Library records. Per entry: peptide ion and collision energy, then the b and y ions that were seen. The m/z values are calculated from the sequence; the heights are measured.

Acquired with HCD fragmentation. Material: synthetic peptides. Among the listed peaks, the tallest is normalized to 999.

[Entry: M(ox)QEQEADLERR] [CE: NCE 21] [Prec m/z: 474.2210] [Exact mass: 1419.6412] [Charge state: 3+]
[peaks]
166.114 : 110 <y2²⁺>
175.119 : 10 <y1>
276.101 : 190 <b2>
287.177 : 160 <y4²⁺>
331.220 : 20 <y2>
344.690 : 30 <y5²⁺>
380.209 : 150 <y6²⁺>
405.144 : 60 <b3>
444.730 : 120 <y7²⁺>
508.760 : 509 <y8²⁺>
533.202 : 20 <b4>
573.281 : 999 <y9²⁺>
623.772 : 20 <b10²⁺>
637.310 : 210 <y10²⁺>
662.245 : 30 <b5>
848.309 : 30 <b7>
1090.436 : 20 <b9>
$$$$

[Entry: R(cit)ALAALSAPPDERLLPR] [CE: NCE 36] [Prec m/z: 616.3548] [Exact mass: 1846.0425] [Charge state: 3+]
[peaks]
175.119 : 180 <y1>
229.130 : 100 <b2>
272.172 : 110 <y2>
327.724 : 40 <y5²⁺>
342.214 : 130 <b3>
392.245 : 559 <y6²⁺>
546.812 : 519 <y9²⁺>
582.330 : 320 <y10²⁺>
625.846 : 999 <y11²⁺>
654.441 : 40 <y5>
682.388 : 689 <y12²⁺>
717.907 : 889 <y13²⁺>
753.425 : 759 <y14²⁺>
783.484 : 110 <y6>
809.967 : 320 <y15²⁺>
845.486 : 90 <y16²⁺>
1092.616 : 80 <y9>
$$$$

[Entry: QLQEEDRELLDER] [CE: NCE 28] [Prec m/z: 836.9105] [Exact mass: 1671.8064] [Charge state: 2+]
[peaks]
175.119 : 490 <y1>
242.150 : 490 <b2>
304.162 : 999 <y2>
774.399 : 420 <y6>
930.500 : 480 <y7>
1045.527 : 470 <y8>
1174.570 : 739 <y9>
1303.612 : 320 <y10>
1431.671 : 450 <y11>
$$$$

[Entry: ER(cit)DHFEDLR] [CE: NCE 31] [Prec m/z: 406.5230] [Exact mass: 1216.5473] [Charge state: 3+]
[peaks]
175.119 : 150 <y1>
288.203 : 999 <y2>
403.230 : 200 <y3>
408.704 : 100 <y6²⁺>
466.217 : 110 <y7²⁺>
532.273 : 140 <y4>
679.341 : 220 <y5>
816.400 : 10 <y6>
$$$$

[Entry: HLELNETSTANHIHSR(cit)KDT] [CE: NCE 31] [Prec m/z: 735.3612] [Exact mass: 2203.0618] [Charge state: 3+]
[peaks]
251.150 : 999 <b2>
363.187 : 809 <y3>
380.193 : 160 <b3>
419.209 : 60 <b7²⁺>
493.277 : 70 <b4>
607.305 : 190 <y5>
674.318 : 280 <b12²⁺>
730.860 : 170 <b13²⁺>
734.861 : 290 <y13²⁺>
736.362 : 80 <b6>
744.363 : 170 <y6>
799.382 : 210 <y14²⁺>
842.906 : 40 <b15²⁺>
856.403 : 70 <y15²⁺>
912.945 : 200 <y16²⁺>
977.467 : 470 <y17²⁺>
1025.490 : 170 <b9>
1034.009 : 210 <y18²⁺>
$$$$

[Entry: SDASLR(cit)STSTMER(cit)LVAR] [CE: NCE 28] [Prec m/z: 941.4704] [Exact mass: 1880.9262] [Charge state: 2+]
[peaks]
175.119 : 110 <y1>
203.066 : 40 <b2>
246.156 : 180 <y2>
274.103 : 130 <b3>
345.224 : 120 <y3>
361.135 : 180 <b4>
458.309 : 140 <y4>
474.219 : 190 <b5>
615.394 : 90 <y5>
744.436 : 140 <y6>
875.477 : 130 <y7>
976.524 : 170 <y8>
1063.556 : 360 <y9>
1164.604 : 430 <y10>
1251.636 : 999 <y11>
1408.721 : 270 <y12>
$$$$